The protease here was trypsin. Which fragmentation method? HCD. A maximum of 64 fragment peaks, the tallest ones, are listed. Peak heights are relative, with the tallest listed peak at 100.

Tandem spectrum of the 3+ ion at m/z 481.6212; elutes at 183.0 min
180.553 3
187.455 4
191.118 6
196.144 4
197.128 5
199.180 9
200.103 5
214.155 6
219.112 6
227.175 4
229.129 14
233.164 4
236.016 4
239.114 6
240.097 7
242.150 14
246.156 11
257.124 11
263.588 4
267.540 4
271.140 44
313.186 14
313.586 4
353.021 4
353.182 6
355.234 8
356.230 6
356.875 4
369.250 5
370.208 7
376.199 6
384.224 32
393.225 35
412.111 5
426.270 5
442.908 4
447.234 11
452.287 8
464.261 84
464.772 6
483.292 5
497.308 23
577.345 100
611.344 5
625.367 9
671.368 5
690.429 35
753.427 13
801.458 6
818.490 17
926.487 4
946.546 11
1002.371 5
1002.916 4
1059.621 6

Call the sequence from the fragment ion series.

Charge 3+ and m/z 481.6212 put the neutral mass of the precursor at 1441.842 Da.

The y-ion series, read from the C-terminus, with a start of 19.018 (water plus a proton):
y2 246.156: +227.138 = tentatively A + R, or L/I + N, or Q + V, order unknown
y3 393.225: +147.069 = F
y4 464.261: +71.036 = A
y5 577.345: +113.084 = L/I
y6 690.429: +113.084 = L/I
y7 818.490: +128.061 = Q
y8 946.546: +128.056 = Q
y9 1059.621: +113.075 = L/I
Difference between MH+ and the last y ion: 383.23 = an open gap

b series read N-terminus first; origin at a proton (1.007):
b? 271.140: +270.133 = tentatively N + R, order unknown
b? 384.224: +113.084 = L/I
b? 497.308: +113.084 = L/I
b? 625.367: +128.059 = Q
b? 753.427: +128.060 = Q

Reading, N- to C-terminus: {270.133}LLQQLLAF{227.138} (unresolved stretches are given as masses). L = Leu or Ile.

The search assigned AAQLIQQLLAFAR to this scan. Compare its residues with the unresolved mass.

The gap of 270.133 is AAQ, calculated 270.133.
The gap of 227.138 is AR, calculated 227.138.
The peptide's calculated mass is 1441.841 Da.

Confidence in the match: very strong, 99%
Peak labels:
- 191.118: int(AF-CO)
- 199.180: int(LI-CO)
- 200.103: int(AQ)
- 214.155: int(QL-CO)
- 219.112: int(AF)
- 227.175: int(LI)
- 229.129: y2-NH3
- 242.150: int(QL)
- 246.156: y2
- 257.124: int(QQ)
- 271.140: b3
- 313.186: int(AQL)
- 355.234: int(QLI)
- 356.230: a4
- 370.208: int(IQQ)
- 376.199: y3-NH3
- 384.224: b4
- 393.225: y3
- 426.270: int(AQLI)
- 447.234: y4-NH3
- 464.261: y4
- 483.292: int(QLIQ)
- 497.308: b5
- 577.345: y5
- 625.367: b6
- 690.429: y6
- 753.427: b7
- 801.458: y7-NH3
- 818.490: y7
- 946.546: y8
- 1059.621: y9